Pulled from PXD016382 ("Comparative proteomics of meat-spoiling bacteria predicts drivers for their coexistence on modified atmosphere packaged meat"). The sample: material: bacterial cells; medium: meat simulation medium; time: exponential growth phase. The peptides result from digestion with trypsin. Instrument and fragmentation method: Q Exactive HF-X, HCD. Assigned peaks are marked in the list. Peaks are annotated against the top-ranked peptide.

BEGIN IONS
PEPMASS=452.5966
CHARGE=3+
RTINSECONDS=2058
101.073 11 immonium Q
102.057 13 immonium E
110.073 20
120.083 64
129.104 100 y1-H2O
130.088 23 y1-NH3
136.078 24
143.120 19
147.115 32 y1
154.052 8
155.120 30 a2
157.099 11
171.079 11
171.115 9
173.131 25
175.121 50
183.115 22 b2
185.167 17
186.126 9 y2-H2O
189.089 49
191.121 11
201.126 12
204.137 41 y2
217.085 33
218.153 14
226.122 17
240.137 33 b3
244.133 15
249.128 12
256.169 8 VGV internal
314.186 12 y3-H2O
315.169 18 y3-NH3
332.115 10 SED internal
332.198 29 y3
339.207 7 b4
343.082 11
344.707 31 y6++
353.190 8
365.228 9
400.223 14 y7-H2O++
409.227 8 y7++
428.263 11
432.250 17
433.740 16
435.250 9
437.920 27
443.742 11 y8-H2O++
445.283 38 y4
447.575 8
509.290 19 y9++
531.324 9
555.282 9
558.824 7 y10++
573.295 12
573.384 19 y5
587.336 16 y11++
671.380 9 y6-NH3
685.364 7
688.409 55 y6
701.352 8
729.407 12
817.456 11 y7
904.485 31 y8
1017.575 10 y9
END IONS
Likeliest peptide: T(-h2o)VGVISEDKIQGK
Probability: 0.85
Molecular formula: C59H102N16O20; Calculated mass: 1354.7456 Da; Precursor error: +16.5 ppm; Explained intensity: 53%; Cleavages seen: 11 of 12; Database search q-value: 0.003; Protein: Aldehyde-alcohol dehydrogenase (adhE, A0AB35G039)